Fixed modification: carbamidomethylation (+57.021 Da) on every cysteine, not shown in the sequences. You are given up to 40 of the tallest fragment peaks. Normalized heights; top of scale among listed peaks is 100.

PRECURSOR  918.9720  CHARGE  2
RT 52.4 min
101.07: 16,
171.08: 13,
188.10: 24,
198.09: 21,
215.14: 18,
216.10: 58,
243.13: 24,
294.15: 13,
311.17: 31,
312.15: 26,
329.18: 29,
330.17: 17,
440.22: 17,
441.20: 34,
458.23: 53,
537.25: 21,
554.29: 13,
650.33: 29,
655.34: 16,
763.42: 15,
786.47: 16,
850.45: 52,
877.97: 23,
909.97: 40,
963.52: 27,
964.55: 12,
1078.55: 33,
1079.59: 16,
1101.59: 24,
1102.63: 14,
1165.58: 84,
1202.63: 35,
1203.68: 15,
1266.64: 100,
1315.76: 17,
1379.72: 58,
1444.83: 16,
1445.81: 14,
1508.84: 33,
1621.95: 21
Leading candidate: QSLELTSDLSILQM[+15.9949]SR
Match confidence: 0.99
Modifications: oxidation on M14
Elemental formula: C76H133N21O29S
Calculated monoisotopic mass: 1835.9299 Da
Precursor mass error: -0.2 ppm
Explained intensity: 80%
Cleavages seen: 11 of 15
Protein: Sarcolemmal membrane-associated protein (SLMAP, Q14BN4)
Position in protein: 700-715
Taxon: Homo sapiens
What each peak is:
* 537.25 = y4
* 650.33 = y5
* 763.42 = y6
* 850.45 = y7
* 963.52 = y8
* 1078.55 = y9
* 1165.58 = y10
* 1266.64 = y11
* 1379.72 = y12
* 216.10 = b2
* 329.18 = b3
* 458.23 = b4
* 1101.59 = y10-CH4SO
* 1202.63 = y11-CH4SO
* 198.09 = b2-H2O
* 311.17 = b3-H2O
* 312.15 = b3-NH3
* 440.22 = b4-H2O
* 441.20 = b4-NH3
* 554.29 = b5-NH3
* 655.34 = b6-NH3
* 101.07 = a1
* 188.10 = a2
* 909.97 = precursor-H2O++
* 215.14 = int LT
* 243.13 = int LE
* 330.17 = int SLE

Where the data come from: Organism: Homo sapiens. The proteins underwent trypsin digestion. Which fragmentation method? HCD.